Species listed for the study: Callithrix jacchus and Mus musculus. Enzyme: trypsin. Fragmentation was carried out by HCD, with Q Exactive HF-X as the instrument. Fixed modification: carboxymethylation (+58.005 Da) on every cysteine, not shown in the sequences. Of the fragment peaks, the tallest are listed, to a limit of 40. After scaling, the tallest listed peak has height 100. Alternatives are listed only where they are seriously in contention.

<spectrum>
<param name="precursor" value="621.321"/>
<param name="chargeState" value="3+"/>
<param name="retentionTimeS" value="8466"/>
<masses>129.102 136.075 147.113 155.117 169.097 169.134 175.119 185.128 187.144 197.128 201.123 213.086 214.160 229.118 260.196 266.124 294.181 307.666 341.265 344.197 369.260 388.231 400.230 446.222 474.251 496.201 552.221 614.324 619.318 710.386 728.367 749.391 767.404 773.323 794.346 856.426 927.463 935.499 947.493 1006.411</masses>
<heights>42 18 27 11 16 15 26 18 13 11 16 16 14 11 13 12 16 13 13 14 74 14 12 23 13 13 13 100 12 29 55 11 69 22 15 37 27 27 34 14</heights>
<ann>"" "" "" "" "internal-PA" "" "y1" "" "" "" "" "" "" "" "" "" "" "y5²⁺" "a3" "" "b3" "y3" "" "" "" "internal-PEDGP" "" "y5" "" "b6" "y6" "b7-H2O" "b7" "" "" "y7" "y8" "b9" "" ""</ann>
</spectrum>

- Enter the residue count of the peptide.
  It contains 17 residues.

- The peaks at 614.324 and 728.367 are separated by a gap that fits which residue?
  The distance between the peaks is 114.043, which fits the residue mass of asparagine (N), 114.043.

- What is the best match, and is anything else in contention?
  RVIPEDGPAAQNPENVR
Certainty: 0.99
Also possible: none

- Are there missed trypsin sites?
  Yes, 1; the enzyme did not cut after R1.

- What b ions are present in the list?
  b3, b6, b7 and b9.